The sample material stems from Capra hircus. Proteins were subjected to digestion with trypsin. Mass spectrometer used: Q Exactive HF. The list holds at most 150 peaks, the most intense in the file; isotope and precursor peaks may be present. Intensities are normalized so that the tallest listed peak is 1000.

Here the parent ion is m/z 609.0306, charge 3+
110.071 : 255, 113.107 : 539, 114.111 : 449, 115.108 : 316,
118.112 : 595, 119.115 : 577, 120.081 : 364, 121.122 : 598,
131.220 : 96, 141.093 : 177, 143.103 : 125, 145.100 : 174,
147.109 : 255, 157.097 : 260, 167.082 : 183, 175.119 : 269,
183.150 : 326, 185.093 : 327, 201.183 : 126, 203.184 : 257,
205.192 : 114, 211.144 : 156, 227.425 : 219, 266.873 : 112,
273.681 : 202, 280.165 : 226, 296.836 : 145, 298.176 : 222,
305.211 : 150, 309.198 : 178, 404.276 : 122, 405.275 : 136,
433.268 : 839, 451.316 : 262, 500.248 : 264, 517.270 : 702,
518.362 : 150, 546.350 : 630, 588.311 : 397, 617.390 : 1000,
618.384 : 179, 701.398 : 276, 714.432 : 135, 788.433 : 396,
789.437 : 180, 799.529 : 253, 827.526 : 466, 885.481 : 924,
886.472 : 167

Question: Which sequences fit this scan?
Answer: (+304.21)-QLAPLLPSLAPSSAR - secure, 99%

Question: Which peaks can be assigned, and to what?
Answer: 617.390 (b_3), 885.481 (y_9), 433.268 (b_1), 517.270 (y_5), 546.350 (b_2), 121.122 (reporter ion), 118.112 (reporter ion), 119.115 (reporter ion), 113.107 (reporter ion), 827.526 (b_5), 114.111 (reporter ion), 588.311 (y_6), 788.433 (y_8), 185.093 (int PS), 183.150 (int PL-CO), 115.108 (reporter ion), 701.398 (y_7), 175.119 (y_1), 500.248 (y_5-NH3), 157.097 (int PS-CO), 799.529 (a_5), 280.165 (int LPS-H2O), 298.176 (int LPS), 167.082 (int PS-H2O), 789.437 (y_8 isotope), 211.144 (int PL), 518.362 (a_2), 305.211 (tag ion), 405.275 (a_1), 714.432 (b_4)

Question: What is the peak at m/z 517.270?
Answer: Identity of m/z 517.270: y_5 - the last 5 residues (PSSAR), charge 1+.

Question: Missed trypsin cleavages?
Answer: None present.

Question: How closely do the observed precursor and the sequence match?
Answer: The m/z should be 609.0331 in theory, so the error is -4.2 ppm.